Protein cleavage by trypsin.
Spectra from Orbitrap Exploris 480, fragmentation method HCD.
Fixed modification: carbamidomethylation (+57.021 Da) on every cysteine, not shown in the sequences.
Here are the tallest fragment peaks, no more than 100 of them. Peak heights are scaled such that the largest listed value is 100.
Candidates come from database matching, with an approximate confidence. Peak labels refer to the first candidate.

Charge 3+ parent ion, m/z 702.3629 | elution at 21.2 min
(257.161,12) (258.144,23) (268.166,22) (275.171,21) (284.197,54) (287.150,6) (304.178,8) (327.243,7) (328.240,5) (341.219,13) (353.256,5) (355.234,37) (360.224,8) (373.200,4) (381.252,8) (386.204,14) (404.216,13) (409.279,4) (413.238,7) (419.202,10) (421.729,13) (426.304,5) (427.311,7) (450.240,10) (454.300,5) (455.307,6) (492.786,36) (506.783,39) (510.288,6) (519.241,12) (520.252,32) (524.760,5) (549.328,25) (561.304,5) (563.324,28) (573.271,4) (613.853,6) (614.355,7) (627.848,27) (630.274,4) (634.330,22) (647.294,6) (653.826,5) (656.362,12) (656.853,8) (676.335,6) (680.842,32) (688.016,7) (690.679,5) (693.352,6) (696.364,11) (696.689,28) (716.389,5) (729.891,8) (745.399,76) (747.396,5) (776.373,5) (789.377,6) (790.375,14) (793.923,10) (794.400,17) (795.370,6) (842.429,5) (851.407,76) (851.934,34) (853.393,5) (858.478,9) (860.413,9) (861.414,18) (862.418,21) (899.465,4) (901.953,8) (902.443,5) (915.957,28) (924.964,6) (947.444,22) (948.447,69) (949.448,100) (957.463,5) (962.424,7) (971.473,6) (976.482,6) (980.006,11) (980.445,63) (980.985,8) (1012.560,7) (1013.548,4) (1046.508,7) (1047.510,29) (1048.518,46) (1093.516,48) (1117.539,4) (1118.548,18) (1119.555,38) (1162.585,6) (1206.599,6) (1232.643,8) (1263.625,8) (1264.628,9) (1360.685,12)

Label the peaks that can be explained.
275.171: y2+ +QK | 404.216: y3+ +E | 519.241: y4+ +D | 647.294: y5+ +Q | 980.445: y8+ +EGF | 1093.516: y9+ +L | 1206.599: y10+ +I | 1263.625: y11+ +G | 1360.685: y12+ +P | 680.842: y12++ | 304.178: b2+ +FR | 419.202: b3+ +D | 520.252: b4+ +T | 745.399: b6+ +PK | 373.200: b6++ | 421.729: b7++ +P | 899.465: b8+ +G | 450.240: b8++ | 1012.560: b9+ +I | 506.783: b9++ | 563.324: b10++ +L | 627.848: b11++ +E | 656.362: b12++ +G | 729.891: b13++ +F | 793.923: b14++ +Q | 915.957: b16++ +DE | 257.161: y2-H2O+ | 258.144: y2-NH3+ | 386.204: y3-H2O+ | 630.274: y5-NH3+ | 962.424: y8-H2O+ | 287.150: b2-NH3+ | 842.429: b15-H2O++ | 971.473: b17-NH3++ | 696.364: prec-H2O+++ | 696.689: prec-NH3+++ | 268.166: internal PGI | 284.197: internal GIL | 381.252: internal PGIL | 413.238: internal GILE | 1264.628: y11+ M+1

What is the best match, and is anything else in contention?
FRDTPKPGILEGFQDEQK, firm